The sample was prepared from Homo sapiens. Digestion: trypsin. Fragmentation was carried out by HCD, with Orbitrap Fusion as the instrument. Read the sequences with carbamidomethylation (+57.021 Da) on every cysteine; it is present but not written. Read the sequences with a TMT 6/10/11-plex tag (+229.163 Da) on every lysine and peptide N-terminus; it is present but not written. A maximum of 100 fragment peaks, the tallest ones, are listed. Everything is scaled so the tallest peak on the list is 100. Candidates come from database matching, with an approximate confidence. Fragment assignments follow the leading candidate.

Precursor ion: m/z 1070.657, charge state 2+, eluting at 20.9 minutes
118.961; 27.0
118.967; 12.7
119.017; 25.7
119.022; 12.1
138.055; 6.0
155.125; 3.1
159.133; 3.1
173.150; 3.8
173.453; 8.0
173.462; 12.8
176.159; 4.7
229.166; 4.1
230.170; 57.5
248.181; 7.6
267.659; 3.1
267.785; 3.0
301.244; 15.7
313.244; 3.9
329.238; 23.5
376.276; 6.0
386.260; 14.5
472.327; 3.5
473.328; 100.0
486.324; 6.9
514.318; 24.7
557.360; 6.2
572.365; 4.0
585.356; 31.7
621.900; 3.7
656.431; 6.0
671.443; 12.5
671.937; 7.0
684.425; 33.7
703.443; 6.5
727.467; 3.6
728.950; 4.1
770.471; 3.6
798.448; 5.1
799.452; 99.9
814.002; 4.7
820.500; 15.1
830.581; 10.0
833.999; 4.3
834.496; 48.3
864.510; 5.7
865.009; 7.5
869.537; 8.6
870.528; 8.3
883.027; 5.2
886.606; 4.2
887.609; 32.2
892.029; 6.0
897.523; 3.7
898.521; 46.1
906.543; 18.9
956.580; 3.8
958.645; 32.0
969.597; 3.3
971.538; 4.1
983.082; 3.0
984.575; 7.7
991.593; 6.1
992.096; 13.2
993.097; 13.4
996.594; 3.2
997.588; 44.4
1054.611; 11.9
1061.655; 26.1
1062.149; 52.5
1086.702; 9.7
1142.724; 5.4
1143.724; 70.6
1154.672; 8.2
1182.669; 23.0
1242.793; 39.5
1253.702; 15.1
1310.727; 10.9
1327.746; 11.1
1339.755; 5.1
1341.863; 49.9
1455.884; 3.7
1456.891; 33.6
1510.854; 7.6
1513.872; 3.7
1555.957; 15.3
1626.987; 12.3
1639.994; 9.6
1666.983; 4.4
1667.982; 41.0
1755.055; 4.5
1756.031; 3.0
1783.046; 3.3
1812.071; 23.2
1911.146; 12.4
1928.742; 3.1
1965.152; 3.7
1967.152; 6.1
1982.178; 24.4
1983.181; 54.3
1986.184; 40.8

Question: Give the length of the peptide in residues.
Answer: Number of residues: 15.

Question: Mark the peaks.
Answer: 230.170: tag ion | 301.244: a1+ | 329.238: b1+ | 376.276: y1+ | 386.260: b2+ | 473.328: y2+ | 486.324: a3+ | 514.318: b3+ | 557.360: a4+ | 572.365: y7++ | 585.356: b4+ | 621.900: y8++ | 656.431: a5+ | 684.425: b5+ | 728.950: y10++ | 799.452: b6+ | 814.002: y12++ | 830.581: y3+ | 834.496: b13++ | 870.528: a7+ | 883.027: b14++ | 887.609: y4+ | 898.521: b7+ | 906.543: y14++ | 958.645: y5+ | 969.597: a8+ | 997.588: b8+ | 1054.611: b9+ | 1061.655: p-H2O++ | 1062.149: p-NH3++ | 1086.702: y6+ | 1143.724: y7+ | 1154.672: a10+ | 1182.669: b10+ | 1242.793: y8+ | 1253.702: b11+ | 1310.727: b12+ | 1341.863: y9+ | 1456.891: y10+ | 1555.957: y11+ | 1626.987: y12+ | 1639.994: a13+ | 1667.982: b13+ | 1755.055: y13+ | 1812.071: y14+

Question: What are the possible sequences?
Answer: VGQAVDVVGQAGKPK [99%]